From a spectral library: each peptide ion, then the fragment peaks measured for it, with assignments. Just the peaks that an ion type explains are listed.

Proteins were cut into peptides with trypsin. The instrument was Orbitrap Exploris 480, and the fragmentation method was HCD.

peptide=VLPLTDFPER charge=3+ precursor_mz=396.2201
102.055 ... 68 Imm-E
112.088 ... 14 Imm-R-NH3
120.081 ... 963 Imm-F
175.120 ... 202 y1+
199.072 ... 72 TD-H2O internal
199.109 ... 11 PE-CO internal
201.112 ... 408 y3++
217.083 ... 46 TD internal
227.103 ... 23 PE internal
274.646 ... 62 y4++
286.150 ... 21 y2-H2O+
304.161 ... 307 y2+
332.162 ... 21 y5++
383.207 ... 29 y3-H2O+
384.190 ... 42 y3-NH3+
401.216 ... 999 y3+
461.209 ... 21 TDFP internal
548.286 ... 269 y4+
663.313 ... 69 y5+
Confidence: 0.90

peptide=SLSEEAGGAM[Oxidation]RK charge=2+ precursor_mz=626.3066
129.103 ... 161 y1-H2O+
130.087 ... 98 y1-NH3+
173.129 ... 999 a2+
201.125 ... 558 b2+
217.083 ... 187 SE internal
270.147 ... 118 b3-H2O+
288.156 ... 188 b3+
303.215 ... 86 y2+
399.191 ... 142 b4-H2O+
450.731 ... 114 y9-CH4SO++
482.730 ... 142 y9++
494.247 ... 224 y10-CH4SO++
526.249 ... 731 y10++
571.335 ... 342 y6-CH4SO+
594.310 ... 758 prec-CH4SO++
617.308 ... 204 prec-H2O++
635.327 ... 651 y6+
642.366 ... 208 y7-CH4SO+
706.369 ... 613 y7+
771.413 ... 247 y8-CH4SO+
835.419 ... 465 y8+
900.451 ... 94 y9-CH4SO+
964.457 ... 218 y9+
987.485 ... 397 y10-CH4SO+
1051.488 ... 633 y10+
Confidence: 0.99

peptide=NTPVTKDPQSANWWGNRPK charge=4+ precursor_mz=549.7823
129.103 ... 301 y1-H2O+
147.114 ... 82 y1+
159.092 ... 775 Imm-W
188.104 ... 678 a2+
216.099 ... 377 b2+
226.157 ... 126 y2-H2O+
496.006 ... 110 y17++++
554.308 ... 113 y5-NH3+
571.335 ... 999 y5+
595.647 ... 107 y15+++
608.309 ... 139 y10++
628.663 ... 79 y16+++
628.995 ... 128 y16+++ M+1
661.012 ... 317 y17+++
712.357 ... 122 y12-NH3++
720.870 ... 356 y12++
757.409 ... 430 y6+
778.377 ... 103 y13++
842.430 ... 147 y14++
892.955 ... 357 y15++
943.491 ... 166 y7+
1057.548 ... 101 y8+
Confidence: 0.99

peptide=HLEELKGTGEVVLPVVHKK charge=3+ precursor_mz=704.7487
110.072 ... 999 Imm-H
129.103 ... 838 y1-H2O+
223.156 ... 201 a2+
251.152 ... 251 b2+
275.208 ... 69 y2+
354.236 ... 115 y6++
380.201 ... 72 b3+
412.269 ... 122 y3+
509.239 ... 120 b4+
511.335 ... 58 y4+
547.782 ... 134 b10++
588.311 ... 63 b11-H2O++
597.313 ... 303 b11++
622.326 ... 224 b5+
646.852 ... 232 b12++
707.460 ... 638 y6+
750.423 ... 57 b6+
820.550 ... 273 y7+
919.618 ... 213 y8+
931.551 ... 109 y17++
932.047 ... 174 y17++ M+1
1018.675 ... 67 y9+
Confidence: 0.99